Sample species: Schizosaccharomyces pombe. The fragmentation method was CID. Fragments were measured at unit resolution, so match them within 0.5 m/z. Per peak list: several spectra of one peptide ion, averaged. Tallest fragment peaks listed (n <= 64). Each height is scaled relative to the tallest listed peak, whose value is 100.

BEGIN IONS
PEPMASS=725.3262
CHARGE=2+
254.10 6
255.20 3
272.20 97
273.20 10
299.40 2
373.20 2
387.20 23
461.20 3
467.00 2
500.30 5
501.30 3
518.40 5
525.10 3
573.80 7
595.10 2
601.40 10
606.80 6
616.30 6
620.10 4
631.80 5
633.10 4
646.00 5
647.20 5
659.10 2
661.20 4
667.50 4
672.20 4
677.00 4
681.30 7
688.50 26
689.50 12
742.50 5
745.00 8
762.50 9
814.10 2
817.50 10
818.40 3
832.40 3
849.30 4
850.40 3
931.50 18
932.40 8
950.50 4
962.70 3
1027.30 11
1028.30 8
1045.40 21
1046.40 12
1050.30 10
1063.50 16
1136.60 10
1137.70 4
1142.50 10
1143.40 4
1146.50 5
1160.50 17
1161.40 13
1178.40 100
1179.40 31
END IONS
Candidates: {"TSDSQNESTLDPR": "high, 99%"}
Chemical formula: C56H92N18O27
Calculated monoisotopic mass: 1448.6379 Da
Matched intensity: 72%
Source protein: PWI domain-containing protein C825.05c (SPCC825.05c, Q9USH5)
Position in protein: 83-95
Order not shown by the fragments: T1-D3, S4-Q5, P12-R13
Identified fragments: y2 = 272.20; b4-H2O = 373.20; y3 = 387.20; y4 = 500.30; y10++ = 573.80; y5 = 601.40; b6-NH3 = 616.30; y6 = 688.50; y6 isotope = 689.50; b7 = 762.50; y7 = 817.50; y7 isotope = 818.40; b8-NH3 = 832.40; b8 = 849.30; b8 isotope = 850.40; y8 = 931.50; b9 = 950.50; b10-H2O = 1045.40; b10-H2O isotope = 1046.40; b10 = 1063.50; y10 = 1146.50; b11-H2O = 1160.50; b11-H2O isotope = 1161.40; b11 = 1178.40; b11 isotope = 1179.40